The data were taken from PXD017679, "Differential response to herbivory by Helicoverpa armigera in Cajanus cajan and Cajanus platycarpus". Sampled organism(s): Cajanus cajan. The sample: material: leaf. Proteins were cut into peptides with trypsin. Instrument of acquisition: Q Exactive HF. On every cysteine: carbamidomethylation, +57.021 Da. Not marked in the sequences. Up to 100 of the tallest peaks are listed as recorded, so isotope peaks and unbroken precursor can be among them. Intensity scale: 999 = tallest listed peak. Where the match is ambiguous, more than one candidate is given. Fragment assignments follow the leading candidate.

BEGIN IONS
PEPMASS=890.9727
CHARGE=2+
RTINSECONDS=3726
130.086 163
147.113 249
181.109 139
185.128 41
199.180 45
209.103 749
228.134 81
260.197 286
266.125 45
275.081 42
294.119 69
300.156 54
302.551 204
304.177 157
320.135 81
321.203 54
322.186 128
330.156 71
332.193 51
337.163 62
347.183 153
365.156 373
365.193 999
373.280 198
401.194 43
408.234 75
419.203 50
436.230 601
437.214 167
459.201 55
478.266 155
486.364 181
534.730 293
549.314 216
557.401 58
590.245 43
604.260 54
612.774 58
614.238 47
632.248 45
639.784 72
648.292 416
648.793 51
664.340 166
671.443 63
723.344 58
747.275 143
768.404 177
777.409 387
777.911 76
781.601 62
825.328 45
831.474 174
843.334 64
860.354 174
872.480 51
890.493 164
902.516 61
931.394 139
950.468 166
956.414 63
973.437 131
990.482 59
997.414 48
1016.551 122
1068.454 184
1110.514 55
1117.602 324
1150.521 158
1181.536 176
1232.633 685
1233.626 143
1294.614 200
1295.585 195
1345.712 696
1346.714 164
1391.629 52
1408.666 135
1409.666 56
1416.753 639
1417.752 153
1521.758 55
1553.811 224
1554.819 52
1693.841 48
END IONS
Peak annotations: [(365.193, "b_3"), (209.103, "int(HA)"), (1345.712, "y_12"), (1232.633, "y_11"), (1416.753, "y_13"), (436.230, "b_4"), (648.292, "b_12++"), (777.409, "y_14++"), (1117.602, "y_10"), (260.197, "y_2"), (147.113, "y_1"), (1553.811, "y_14"), (549.314, "b_5"), (373.280, "y_3"), (1295.585, "b_12"), (486.364, "y_4"), (768.404, "y_14-H2O++"), (831.474, "y_7"), (437.214, "int(HAID)"), (664.340, "b_6"), (950.468, "b_9"), (1346.714, "y_12 isotope"), (130.086, "y_1-NH3"), (1417.752, "y_13 isotope"), (347.183, "b_3-H2O"), (1233.626, "y_11 isotope"), (181.109, "int(HA-CO)"), (1408.666, "b_13"), (322.186, "int(HAI)"), (1016.551, "y_9"), (228.134, "b_2"), (777.911, "y_14++ isotope"), (408.234, "a_4"), (639.784, "b_12-NH3++"), (671.443, "y_6"), (337.163, "int(QHA)"), (902.516, "y_8"), (612.774, "b_11++"), (557.401, "y_5"), (1409.666, "b_13 isotope"), (1521.758, "b_14"), (459.201, "int(CNAL)"), (300.156, "int(AID)"), (604.260, "b_11-NH3++"), (1391.629, "b_13-NH3"), (1554.819, "y_14 isotope"), (648.793, "b_12++ isotope"), (419.203, "b_4-NH3"), (266.125, "int(QH)"), (275.081, "int(CN)"), (185.128, "int(AI)")]
Peptide candidates:
  VQHAIDTNACNALLLK, 0.99
Modified residues: only the fixed ones | Molecular formula: C76H129N23O24S | Calculated mass: 1779.9302 Da | Precursor error: +0.4 ppm | Share of listed intensity explained: 73% | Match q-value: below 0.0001 | Taxon: Cajanus cajan | Neutral mass: 1779.931 Da